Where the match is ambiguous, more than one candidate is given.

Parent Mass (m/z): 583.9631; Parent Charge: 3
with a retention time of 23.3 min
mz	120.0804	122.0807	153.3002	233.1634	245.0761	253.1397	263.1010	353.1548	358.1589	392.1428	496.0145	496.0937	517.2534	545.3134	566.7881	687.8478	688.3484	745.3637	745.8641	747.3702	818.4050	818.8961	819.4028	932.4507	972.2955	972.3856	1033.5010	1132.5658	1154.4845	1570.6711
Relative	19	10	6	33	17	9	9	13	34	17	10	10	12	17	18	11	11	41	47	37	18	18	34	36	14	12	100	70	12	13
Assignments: 545.3134 = y4; 747.3702 = y6; 818.4050 = y7; 932.4507 = y8; 1033.5010 = y9; 517.2534 = y9(2+); 1132.5658 = y10; 566.7881 = y10(2+); 687.8478 = y12(2+); 745.3637 = y13(2+); 818.8961 = y14(2+); 233.1634 = a2; 245.0761 = int(DE); 263.1010 = int(FD); 358.1589 = int(DEI); 392.1428 = int(FDE); 120.0804 = imm(F); 688.3484 = y12(2+) 13C; 745.8641 = y13(2+) 13C; 819.4028 = y14(2+) 13C
Best candidate: IFDEIVTNASDNKQR (99%)
Elemental formula: C74H120N22O27; Calculated mass: 1748.8693 Da; Intensity explained: 84%; Bonds covered: 9 of 14; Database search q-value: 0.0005; Precursor neutral mass: 1748.867 Da; Order not fixed by the main ion series: E4-I5, S10-D11, N12-R15

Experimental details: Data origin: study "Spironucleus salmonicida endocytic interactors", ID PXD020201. Species sampled: Spironucleus salmonicida. Sample conditions: extract: native anti-HA co-immunoprecipitation eluate. Peptides were generated by digestion with trypsin. Instrument: Orbitrap Fusion Lumos.